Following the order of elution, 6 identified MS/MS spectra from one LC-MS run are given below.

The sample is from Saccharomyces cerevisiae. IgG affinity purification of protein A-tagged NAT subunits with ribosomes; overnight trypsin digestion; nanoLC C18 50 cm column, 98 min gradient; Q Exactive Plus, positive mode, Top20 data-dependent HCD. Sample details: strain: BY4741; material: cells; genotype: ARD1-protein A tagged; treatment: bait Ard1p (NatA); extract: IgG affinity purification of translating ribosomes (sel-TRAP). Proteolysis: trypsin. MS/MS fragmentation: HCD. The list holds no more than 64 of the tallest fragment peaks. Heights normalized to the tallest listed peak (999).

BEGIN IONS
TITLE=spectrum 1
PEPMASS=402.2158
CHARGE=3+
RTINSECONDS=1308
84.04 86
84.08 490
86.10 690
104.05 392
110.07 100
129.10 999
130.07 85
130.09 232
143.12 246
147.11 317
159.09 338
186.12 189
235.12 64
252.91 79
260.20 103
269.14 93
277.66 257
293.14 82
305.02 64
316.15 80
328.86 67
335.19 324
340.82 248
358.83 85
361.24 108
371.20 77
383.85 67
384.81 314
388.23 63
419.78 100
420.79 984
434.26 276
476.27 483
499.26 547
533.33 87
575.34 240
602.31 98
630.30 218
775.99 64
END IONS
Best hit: VRDQMVDTLK, 0.99
Modified residues: none | Molecular formula: C50H89N15O17S | Calculated mass: 1203.6282 Da | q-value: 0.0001 | Taxon: Saccharomyces cerevisiae
Peak labels: 84.04 (immonium Q-17) | 84.08 (immonium K-17) | 86.10 (immonium L/I) | 104.05 (immonium M) | 129.10 (y1-18) | 130.09 (y1-17) | 147.11 (y1) | 260.20 (y2) | 316.15 (internal-VDT) | 361.24 (y3) | 371.20 (b3) | 476.27 (y4) | 499.26 (b4) | 575.34 (y5) | 602.31 (a5) | 630.30 (b5)

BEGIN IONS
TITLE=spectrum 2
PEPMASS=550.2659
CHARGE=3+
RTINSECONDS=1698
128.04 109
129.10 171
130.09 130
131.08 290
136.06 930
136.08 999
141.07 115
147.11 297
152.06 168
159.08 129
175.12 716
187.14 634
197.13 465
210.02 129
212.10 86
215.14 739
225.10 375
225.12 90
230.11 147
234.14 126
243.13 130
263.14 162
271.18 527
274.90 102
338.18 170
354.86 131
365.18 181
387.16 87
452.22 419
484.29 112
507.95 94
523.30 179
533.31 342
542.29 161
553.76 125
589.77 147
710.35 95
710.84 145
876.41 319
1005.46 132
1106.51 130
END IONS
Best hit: ELASAATENYDHSIK, 0.90
Modified residues: none | Molecular formula: C70H109N19O27 | Calculated mass: 1647.7740 Da | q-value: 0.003 | Taxon: Saccharomyces cerevisiae
Peak labels: 129.10 (y1-18) | 130.09 (y1-17) | 136.08 (immonium Y) | 147.11 (y1) | 212.10 (internal-ASA-18) | 215.14 (a2) | 225.12 (b2-18) | 230.11 (internal-ASA) | 243.13 (b2) | 338.18 (internal-HSI) | 484.29 (y4) | 553.76 (y9^2) | 876.41 (y7) | 1005.46 (y8) | 1106.51 (y9)

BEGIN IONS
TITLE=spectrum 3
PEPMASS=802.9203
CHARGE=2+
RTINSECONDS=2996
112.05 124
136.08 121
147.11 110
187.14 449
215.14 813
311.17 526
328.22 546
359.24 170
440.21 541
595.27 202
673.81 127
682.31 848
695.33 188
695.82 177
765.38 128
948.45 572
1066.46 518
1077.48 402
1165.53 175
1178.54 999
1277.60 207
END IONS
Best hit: TILVTEGANTMDIAR, 0.90
Modified residues: none | Molecular formula: C67H117N19O24S | Calculated mass: 1603.8240 Da | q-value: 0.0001 | Taxon: Saccharomyces cerevisiae
Peak labels: 187.14 (a2) | 215.14 (b2) | 328.22 (b3) | 359.24 (y3) | 948.45 (y9) | 1077.48 (y10) | 1178.54 (y11) | 1277.60 (y12)

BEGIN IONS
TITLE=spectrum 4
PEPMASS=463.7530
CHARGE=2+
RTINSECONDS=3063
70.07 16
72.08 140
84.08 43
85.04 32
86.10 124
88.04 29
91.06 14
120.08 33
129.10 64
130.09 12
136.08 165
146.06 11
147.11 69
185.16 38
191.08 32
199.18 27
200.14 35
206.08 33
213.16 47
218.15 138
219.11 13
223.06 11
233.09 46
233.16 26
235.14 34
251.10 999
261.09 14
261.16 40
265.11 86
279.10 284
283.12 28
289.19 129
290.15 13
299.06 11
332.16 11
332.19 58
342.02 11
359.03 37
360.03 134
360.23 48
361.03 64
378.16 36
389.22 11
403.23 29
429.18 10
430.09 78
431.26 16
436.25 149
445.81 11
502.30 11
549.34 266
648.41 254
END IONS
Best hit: DYVLFAAK, 0.99
Modified residues: none | Molecular formula: C45H67N9O12 | Calculated mass: 925.4909 Da | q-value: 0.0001 | Taxon: Saccharomyces cerevisiae
Peak labels: 72.08 (immonium V) | 84.08 (immonium K-17) | 86.10 (immonium L/I) | 88.04 (a1) | 120.08 (immonium F) | 129.10 (y1-18) | 130.09 (y1-17) | 136.08 (immonium Y) | 147.11 (y1) | 185.16 (internal-VL-28) | 200.14 (y2-18) | 213.16 (internal-VL) | 218.15 (y2) | 219.11 (internal-FA) | 233.16 (internal-LF-28) | 251.10 (a2) | 261.09 (b2-18) | 261.16 (internal-LF) | 279.10 (b2) | 289.19 (y3) | 290.15 (internal-FAA) | 332.19 (internal-LFA) | 360.23 (internal-VLF) | 378.16 (b3) | 403.23 (internal-LFAA) | 431.26 (internal-VLFA) | 436.25 (y4) | 549.34 (y5) | 648.41 (y6)

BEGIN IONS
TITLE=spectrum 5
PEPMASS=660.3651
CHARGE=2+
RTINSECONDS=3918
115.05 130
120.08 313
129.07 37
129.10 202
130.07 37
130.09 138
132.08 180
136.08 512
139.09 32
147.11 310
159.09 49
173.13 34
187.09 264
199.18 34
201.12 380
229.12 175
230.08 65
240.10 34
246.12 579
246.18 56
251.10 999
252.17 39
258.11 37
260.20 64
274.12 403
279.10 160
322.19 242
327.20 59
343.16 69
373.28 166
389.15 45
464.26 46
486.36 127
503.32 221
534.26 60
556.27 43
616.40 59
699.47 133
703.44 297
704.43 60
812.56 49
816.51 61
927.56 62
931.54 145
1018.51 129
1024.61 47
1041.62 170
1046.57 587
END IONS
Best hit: DYNDLNVILIK, 0.99
Modified residues: none | Molecular formula: C60H98N14O19 | Calculated mass: 1318.7133 Da | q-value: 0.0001 | Taxon: Saccharomyces cerevisiae
Peak labels: 129.10 (y1-18) | 130.09 (y1-17) | 136.08 (immonium Y) | 147.11 (y1) | 251.10 (a2) | 260.20 (y2) | 279.10 (b2) | 327.20 (internal-LNV) | 343.16 (internal-NDL) | 373.28 (y3) | 486.36 (y4) | 699.47 (y6) | 812.56 (y7) | 1041.62 (y9)
Likely interfering peptide: SWDDLSIGSIVK (2+, m/z 660.34): 246.18 (y2) | 274.12 (b2) | 503.32 (y5) | 616.40 (y6) | 816.51 (y8) | 931.54 (y9) | 1046.57 (y10)

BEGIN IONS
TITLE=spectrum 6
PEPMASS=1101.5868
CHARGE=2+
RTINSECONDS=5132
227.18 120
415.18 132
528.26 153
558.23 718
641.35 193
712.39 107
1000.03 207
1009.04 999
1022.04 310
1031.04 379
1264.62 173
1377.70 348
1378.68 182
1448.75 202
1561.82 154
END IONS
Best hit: LLIDDALALDTETLETLQSK, 0.90
Modified residues: none | Molecular formula: C96H164N22O36 | Calculated mass: 2201.1679 Da | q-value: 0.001 | Taxon: Saccharomyces cerevisiae
Peak labels: 227.18 (b2) | 415.18 (internal-IDDA) | 641.35 (b6) | 1264.62 (y11) | 1377.70 (y12) | 1448.75 (y13) | 1561.82 (y14)